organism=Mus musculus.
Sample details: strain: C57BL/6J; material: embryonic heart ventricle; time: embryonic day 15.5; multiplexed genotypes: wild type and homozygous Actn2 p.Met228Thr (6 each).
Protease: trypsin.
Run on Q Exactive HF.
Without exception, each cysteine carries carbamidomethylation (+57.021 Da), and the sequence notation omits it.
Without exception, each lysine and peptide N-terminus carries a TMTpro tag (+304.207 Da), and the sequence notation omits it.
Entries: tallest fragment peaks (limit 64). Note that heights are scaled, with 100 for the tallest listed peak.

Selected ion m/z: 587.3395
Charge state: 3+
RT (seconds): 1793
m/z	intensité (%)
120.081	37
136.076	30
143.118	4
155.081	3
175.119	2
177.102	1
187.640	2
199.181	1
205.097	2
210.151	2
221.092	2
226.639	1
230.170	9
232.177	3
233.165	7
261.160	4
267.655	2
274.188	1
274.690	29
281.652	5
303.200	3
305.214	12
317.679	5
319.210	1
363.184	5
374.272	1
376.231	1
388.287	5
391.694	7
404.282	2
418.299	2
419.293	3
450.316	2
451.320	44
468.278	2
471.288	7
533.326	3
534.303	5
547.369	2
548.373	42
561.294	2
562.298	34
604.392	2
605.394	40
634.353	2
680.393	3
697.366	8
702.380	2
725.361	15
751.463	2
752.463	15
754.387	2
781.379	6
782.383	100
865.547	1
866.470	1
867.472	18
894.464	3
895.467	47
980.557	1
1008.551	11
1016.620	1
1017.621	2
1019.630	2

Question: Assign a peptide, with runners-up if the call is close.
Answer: PCYGILFGPK (prob. 99%)

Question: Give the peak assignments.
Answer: 782.383 -> b4 | 895.467 -> b5 | 451.320 -> y1 | 548.373 -> y2 | 605.394 -> y3 | 120.081 -> immonium F | 562.298 -> b2 | 136.076 -> immonium Y | 274.690 -> y2 2+ | 867.472 -> a5 | 752.463 -> y4 | 725.361 -> b3 | 305.214 -> cleaved tag | 1008.551 -> b6 | 697.366 -> a3 | 233.165 -> internal-LF-CO | 534.303 -> a2 | 261.160 -> internal-LF | 303.200 -> y3 2+ | 155.081 -> internal-GP | 205.097 -> internal-FG | 221.092 -> internal-YG | 754.387 -> a4 | 865.547 -> y5 | 374.272 -> a1 | 177.102 -> internal-FG-CO | 980.557 -> a6

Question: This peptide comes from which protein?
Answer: Cysteine-rich protein 2 (Crip2, Q9DCT8), residues 177 to 186.

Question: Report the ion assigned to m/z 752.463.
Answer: Peak m/z 752.463 -> y4: the last 4 residues (FGPK), charge 1+.